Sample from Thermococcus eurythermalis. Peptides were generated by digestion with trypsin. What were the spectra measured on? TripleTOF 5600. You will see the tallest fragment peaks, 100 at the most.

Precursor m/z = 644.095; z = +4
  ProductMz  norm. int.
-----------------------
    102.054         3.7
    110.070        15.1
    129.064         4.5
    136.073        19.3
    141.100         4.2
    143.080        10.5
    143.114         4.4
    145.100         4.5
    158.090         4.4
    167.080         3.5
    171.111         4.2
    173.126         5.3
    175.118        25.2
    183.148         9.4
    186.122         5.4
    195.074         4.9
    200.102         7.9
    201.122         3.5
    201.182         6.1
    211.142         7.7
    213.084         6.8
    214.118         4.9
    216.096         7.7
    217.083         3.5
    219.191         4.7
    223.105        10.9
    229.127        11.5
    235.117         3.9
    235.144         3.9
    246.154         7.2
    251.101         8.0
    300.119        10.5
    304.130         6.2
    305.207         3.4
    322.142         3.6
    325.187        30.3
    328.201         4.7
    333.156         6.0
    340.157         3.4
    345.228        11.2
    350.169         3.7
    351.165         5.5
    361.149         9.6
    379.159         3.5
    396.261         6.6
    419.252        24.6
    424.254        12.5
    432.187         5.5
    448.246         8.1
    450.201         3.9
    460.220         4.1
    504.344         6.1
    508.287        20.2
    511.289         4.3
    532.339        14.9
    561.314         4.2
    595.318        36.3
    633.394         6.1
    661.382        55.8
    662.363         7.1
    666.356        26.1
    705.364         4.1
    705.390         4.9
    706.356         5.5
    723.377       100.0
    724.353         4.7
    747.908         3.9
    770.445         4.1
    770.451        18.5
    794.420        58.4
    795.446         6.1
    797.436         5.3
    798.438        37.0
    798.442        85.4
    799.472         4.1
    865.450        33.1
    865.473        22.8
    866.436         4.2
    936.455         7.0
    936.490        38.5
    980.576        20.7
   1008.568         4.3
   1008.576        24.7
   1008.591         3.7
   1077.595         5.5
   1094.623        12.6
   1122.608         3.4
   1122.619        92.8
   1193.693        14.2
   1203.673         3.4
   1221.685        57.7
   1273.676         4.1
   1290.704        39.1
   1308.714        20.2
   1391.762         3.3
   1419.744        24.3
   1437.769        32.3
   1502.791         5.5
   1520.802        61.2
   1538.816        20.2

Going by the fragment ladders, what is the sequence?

The precursor m/z of 644.095 at charge 4+ translates to a neutral mass of 2572.351 Da.

Start at 19.018 (water plus a proton) and follow the y series from the C-terminus:
y1 175.118: +156.100 = R
y2 246.154: +71.036 = A
y3 345.228: +99.074 = V
y4 508.287: +163.059 = Y
y5 595.318: +87.031 = S
y6 666.356: +71.038 = A
y7 723.377: +57.021 = G
y8 794.420: +71.043 = A
y9 865.450: +71.030 = A
y10 936.490: +71.040 = A
The gap from the last y ion to the whole peptide (MH+) is 1636.87, which corresponds to a gap, not read here

The b-ion series, read from the N-terminus, with a start of 1.007 (one proton):
b1 419.252: +418.245 = N with the terminal +304.21
b2 532.339: +113.087 = L/I
b3 661.382: +129.043 = E
b4 798.442: +137.060 = H
b6 1008.576: +210.134 = a mass that would fit L/I + P
b7 1122.619: +114.043 = N
b8 1221.685: +99.066 = V
b9 1308.714: +87.029 = S
b10 1437.769: +129.055 = E
b11 1538.816: +101.047 = T

The complement of y 936.490 lies 99.06 from b 1538.816: V

Sequence with mass gaps: (itraq8)-NLEH[210.134 Da]NVSETVAAAGASYVAR. I and L are not distinguished.

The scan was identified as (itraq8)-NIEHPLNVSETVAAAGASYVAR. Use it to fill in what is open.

PL weighs 210.137, for the gap of 210.134.
The whole peptide comes to 2572.355 Da, against 2572.351 measured.

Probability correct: 0.99
Fragment matches: 723.377 y7, 1122.619 b7, 798.442 b4, 1520.802 b11-H2O, 794.420 y8, 1221.685 b8, 661.382 b3, 1290.704 b9-H2O, 936.490 y10, 595.318 y5, 865.450 y9, 1437.769 b10, 325.187 internal PLN, 666.356 y6, 175.118 y1, 1008.576 b6, 419.252 b1, 1419.744 b10-H2O, 980.576 a6, 508.287 y4, 1538.816 b11, 1308.714 b9, 136.073 imm Y, 110.070 imm H, 532.339 b2, 1193.693 a8, 1094.623 a7, 424.254 internal PLNV, 229.127 y2-NH3, 345.228 y3, 223.105 internal SY-CO, 143.080 internal AA, 183.148 internal PL-CO, 448.246 b5++, 251.101 internal SY, 200.102 internal AAG, 211.142 internal PL, 216.096 internal GAS, 246.154 y2, 304.130 internal ASY-H2O, 633.394 a3, 504.344 a2, 706.356 y7-NH3, 186.122 internal NV-CO, 173.126 internal TV-CO, 214.118 internal NV, 328.201 y3-NH3, 129.064 internal AG, 158.090 y1-NH3, 511.289 internal PLNVS, 171.111 internal VA, 770.445 a4, 705.364 y7-H2O, 235.117 internal HP, 350.169 internal SYV, 102.054 imm E, 322.142 internal ASY, 201.122 internal TV, 379.159 internal GASY, 217.083 internal SE, 1203.673 b8-H2O